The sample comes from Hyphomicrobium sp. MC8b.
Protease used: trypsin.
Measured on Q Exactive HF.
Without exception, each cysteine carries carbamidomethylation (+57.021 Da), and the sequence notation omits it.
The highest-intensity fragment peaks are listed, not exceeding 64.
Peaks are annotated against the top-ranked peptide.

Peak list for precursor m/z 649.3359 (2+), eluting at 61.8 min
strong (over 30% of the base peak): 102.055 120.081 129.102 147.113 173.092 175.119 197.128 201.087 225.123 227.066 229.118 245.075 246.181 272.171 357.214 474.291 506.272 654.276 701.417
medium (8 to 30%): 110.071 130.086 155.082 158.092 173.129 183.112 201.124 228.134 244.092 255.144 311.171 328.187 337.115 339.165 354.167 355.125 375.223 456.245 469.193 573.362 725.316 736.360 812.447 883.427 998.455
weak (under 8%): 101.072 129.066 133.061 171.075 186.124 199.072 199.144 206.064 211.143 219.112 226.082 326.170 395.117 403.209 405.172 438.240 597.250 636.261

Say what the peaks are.
147.113,y1
246.181,y2
375.223,y3
474.291,y4
573.362,y5
701.417,y7
225.123,b2
354.167,b3
469.193,b4
597.250,b5
654.276,b6
725.316,b7
129.102,y1-H2O
130.086,y1-NH3
357.214,y3-H2O
812.447,y8-NH3
636.261,b6-H2O
197.128,a2
326.170,a3
129.066,int(GA)
199.144,int(VV)
201.124,int(VE-CO)
227.066,int(ED-H2O)
228.134,int(GAV)
229.118,int(VE)
244.092,int(DQ)
245.075,int(ED)
328.187,int(VVE)
101.072,imm Q
102.055,imm E

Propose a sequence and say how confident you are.
(pyro)-QLEDQGAVVEVK
Confidence: near certain
Next best: n/a